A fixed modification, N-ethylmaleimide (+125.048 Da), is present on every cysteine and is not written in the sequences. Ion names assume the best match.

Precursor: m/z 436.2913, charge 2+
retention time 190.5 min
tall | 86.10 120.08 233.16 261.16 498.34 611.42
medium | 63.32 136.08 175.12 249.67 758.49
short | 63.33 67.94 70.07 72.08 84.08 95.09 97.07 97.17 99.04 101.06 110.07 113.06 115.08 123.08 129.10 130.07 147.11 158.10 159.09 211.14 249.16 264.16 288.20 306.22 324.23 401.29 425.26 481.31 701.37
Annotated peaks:
  175.12 y1
  288.20 y2
  401.29 y3
  498.34 y4
  249.67 y4²⁺
  611.42 y5
  306.22 y5²⁺
  758.49 y6
  261.16 b2
  481.31 y4-NH3
  233.16 a2
  211.14 IP internal
  324.23 IPL internal
  70.07 immonium P
  86.10 immonium L/I
  120.08 immonium F
Sequence: LFIPLLR
P(correct): 0.85
Not ruled out: LFLPLLR, 0.15
Mass alone cannot separate the I and L versions.
Error: -1.2 ppm
Explained intensity: 80%
Backbone bonds with an ion: 6 of 6

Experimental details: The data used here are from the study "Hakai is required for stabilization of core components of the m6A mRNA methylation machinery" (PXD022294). The sample was sourced from Drosophila melanogaster. Experimental condition: strain: S2R+; material: cells; genotype: control knockdown (lacZ dsRNA). enzyme=trypsin. Which instrument and fragmentation? Q Exactive Plus and HCD.